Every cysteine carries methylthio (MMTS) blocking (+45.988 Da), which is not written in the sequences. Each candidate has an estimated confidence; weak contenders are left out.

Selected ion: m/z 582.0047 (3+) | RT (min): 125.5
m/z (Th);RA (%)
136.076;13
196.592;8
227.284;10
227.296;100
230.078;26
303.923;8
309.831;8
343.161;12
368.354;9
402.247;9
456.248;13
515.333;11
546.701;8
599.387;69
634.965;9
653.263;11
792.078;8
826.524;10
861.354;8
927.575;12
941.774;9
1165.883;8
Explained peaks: 599.387 (y5+) | 826.524 (y7+) | 927.575 (y8+) | 230.078 (b2+) | 343.161 (b3+) | 456.248 (b4+) | 136.076 (imm(Y))
Candidate peptides:
  DNILVYVTQVPTLLR (probable)
PTMs: none | Molecular formula: C80H134N20O23 | Monoisotopic mass: 1742.9931 Da | Precursor mass error: -0.5 ppm | Share of listed intensity explained: 41% | Cleavages seen: 6 of 14 | Order not shown by the fragments: D1-N2, V5-V7, Q9-V10, P11-R15

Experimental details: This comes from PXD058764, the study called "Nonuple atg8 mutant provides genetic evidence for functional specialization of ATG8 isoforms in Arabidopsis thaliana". Material from Arabidopsis thaliana was analysed. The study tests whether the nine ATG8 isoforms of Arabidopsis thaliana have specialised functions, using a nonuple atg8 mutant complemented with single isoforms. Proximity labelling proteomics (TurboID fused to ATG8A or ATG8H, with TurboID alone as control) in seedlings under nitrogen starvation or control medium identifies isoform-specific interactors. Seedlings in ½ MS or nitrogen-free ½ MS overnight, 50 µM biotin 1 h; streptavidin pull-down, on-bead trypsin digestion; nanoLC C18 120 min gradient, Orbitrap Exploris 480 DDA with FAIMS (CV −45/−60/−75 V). Digest: trypsin. Instrument: Orbitrap Exploris 480; fragmentation: HCD.